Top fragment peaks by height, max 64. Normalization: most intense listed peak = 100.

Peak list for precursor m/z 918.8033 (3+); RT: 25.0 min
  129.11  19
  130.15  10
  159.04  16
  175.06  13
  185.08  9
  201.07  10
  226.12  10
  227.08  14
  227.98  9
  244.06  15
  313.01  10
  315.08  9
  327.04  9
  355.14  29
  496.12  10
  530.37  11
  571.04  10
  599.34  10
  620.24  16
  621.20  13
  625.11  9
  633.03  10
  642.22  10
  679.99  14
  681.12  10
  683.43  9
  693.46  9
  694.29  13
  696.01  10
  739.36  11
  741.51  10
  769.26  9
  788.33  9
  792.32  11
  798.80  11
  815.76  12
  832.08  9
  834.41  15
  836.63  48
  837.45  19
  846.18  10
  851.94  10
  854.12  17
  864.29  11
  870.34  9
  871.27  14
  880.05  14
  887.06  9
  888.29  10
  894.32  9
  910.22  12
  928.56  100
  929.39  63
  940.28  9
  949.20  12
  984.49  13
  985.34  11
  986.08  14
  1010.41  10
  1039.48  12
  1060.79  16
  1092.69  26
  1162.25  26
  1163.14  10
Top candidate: SAVSSPEQLPSPTSPIAAEIGDKPYGR
Posterior probability: 90%
Modifications: none; Molecular formula: C120H192N32O42; Calculated mass: 2753.3872 Da; Observed mass: 2753.388 Da
Labelled peaks: 159.04 b2, 175.06 y1, 327.04 b4-H2O, 620.24 y5, 769.26 b8-NH3 or y22-H2O+++, 788.33 y15++, 792.32 y7, 836.63 y16++, 880.05 y17++, 928.56 y18++, 1010.41 b21++, 1162.25 y22++

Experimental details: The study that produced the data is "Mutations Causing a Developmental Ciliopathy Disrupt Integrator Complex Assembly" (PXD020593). Species listed for the study: Drosophila melanogaster and Homo sapiens. Digestion: trypsin. Tandem mass spectra were obtained on Orbitrap Fusion. MS2 resolution: low (0.5 m/z tolerance).